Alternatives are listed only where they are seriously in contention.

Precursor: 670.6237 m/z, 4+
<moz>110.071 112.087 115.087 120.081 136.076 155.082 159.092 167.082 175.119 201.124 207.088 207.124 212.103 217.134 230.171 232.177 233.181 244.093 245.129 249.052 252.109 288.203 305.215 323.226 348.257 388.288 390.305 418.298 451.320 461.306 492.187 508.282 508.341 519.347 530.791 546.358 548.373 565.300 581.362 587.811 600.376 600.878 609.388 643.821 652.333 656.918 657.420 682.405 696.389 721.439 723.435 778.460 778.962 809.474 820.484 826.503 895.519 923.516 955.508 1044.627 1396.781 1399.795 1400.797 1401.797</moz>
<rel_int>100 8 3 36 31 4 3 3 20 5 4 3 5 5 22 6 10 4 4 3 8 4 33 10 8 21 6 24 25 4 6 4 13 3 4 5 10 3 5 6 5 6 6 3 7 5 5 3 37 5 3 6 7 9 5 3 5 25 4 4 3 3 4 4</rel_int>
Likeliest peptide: [TMTpro]-LYDLNHNEIGELIRM[Oxidation]PK[TMTpro]
ID confidence: 99%
Other candidates: -
Modifications: a TMTpro tag on the N-terminus, oxidation on M15 and a TMTpro tag on K17
Bond coverage: 10 of 16
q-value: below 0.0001
Taxon: Homo sapiens
Assignments:
ion	m/z
y(1)	451.320
y(2)	548.373
b(1)	418.298
b(2)	581.362
b(3)	696.389
b(4)	809.474
b(5)	923.516
b(6) 2+	530.791
b(7) 2+	587.811
b(8) 2+	652.333
b(8)-NH3 2+	643.821
a(1)	390.305
a(5)	895.519
internal-NE	244.093
internal-NH	252.109
imm. H	110.071
imm. R-NH3	112.087
imm. Y	136.076
whole tag	305.215

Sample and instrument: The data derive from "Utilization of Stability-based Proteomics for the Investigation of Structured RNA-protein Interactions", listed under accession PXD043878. The biological source of the sample is Homo sapiens. Experimental condition: strain: LNCaP; material: nuclear lysate. For digestion, trypsin was used. Acquisition: HCD on Orbitrap Exploris 480.